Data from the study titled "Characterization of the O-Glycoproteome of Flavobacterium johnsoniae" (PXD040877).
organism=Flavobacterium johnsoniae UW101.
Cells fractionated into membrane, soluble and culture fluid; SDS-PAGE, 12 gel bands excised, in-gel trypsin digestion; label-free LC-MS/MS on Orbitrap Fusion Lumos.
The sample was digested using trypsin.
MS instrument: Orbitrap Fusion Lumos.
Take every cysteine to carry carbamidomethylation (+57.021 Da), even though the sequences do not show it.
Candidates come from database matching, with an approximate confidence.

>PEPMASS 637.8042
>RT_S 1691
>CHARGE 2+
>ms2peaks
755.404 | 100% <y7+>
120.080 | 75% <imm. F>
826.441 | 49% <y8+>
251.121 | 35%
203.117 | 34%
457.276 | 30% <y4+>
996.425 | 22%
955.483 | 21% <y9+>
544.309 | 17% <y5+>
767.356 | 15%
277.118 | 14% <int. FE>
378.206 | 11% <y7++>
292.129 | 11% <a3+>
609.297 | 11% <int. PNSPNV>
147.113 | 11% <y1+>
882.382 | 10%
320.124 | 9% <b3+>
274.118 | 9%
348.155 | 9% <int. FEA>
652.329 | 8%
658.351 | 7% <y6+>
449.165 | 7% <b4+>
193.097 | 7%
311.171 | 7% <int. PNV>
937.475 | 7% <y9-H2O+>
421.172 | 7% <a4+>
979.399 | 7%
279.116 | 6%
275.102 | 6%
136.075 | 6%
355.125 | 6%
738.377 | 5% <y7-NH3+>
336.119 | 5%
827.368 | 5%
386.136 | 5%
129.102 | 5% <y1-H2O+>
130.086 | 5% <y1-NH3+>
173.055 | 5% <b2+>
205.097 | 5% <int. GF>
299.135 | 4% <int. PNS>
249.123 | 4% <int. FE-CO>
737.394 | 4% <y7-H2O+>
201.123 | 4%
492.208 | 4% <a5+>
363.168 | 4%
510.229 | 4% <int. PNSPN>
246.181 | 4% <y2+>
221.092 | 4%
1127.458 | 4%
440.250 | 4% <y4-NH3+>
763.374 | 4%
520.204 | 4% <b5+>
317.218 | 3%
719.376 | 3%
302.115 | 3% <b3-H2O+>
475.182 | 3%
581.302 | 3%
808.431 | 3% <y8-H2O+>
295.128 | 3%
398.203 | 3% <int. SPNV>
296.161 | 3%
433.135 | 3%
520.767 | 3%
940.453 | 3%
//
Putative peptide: N(+0.98)GFEAPNSPNVK (98%)
Chemical formula: C55H83N15O20; Precursor mass error: -0.0 ppm; Matched intensity: 67%; Bonds covered: 9 of 11; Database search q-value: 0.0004; Stretches of unproven order: N1-G2, P9-N10